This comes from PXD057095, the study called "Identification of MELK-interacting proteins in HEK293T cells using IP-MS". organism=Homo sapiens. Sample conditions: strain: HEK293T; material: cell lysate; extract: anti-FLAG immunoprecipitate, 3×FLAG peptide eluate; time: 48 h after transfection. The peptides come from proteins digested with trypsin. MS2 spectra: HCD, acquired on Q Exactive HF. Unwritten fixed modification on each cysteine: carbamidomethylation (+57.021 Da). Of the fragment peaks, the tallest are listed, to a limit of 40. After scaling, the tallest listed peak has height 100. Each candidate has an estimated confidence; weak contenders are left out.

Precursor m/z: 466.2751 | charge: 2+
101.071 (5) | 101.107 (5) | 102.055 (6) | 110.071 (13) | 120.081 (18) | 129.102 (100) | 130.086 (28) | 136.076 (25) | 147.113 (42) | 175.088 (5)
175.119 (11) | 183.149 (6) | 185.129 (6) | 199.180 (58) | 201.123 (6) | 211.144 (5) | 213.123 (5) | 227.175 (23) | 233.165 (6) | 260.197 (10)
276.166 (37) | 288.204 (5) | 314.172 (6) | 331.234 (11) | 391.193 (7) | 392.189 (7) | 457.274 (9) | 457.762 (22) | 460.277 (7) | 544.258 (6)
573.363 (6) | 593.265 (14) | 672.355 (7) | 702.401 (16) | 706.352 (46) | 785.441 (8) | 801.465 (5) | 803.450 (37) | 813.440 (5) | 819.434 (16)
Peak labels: 147.113 y1 +K; 260.197 y2 +L; 331.234 y3 +A; 460.277 y4 +E; 573.363 y5 +I; 702.401 y6 +E; 803.450 y7 +T; 672.355 b6; 785.441 b7 +L; 129.102 y1-H2O; 130.086 y1-NH3; 213.123 b2-NH3; 101.107 a1; 457.274 precursor-H2O²⁺; 457.762 precursor-NH3²⁺; 314.172 int(IEA); 102.055 Imm-E
Candidate: KTEIEALK
P(correct): 99%
Chemical formula: C41H74N10O14 | Calculated monoisotopic mass: 930.5386 Da | Precursor error: -3.2 ppm | Bonds covered: 7 of 7 | Termini: one end was not made by the enzyme | Order not fixed by the main ion series: none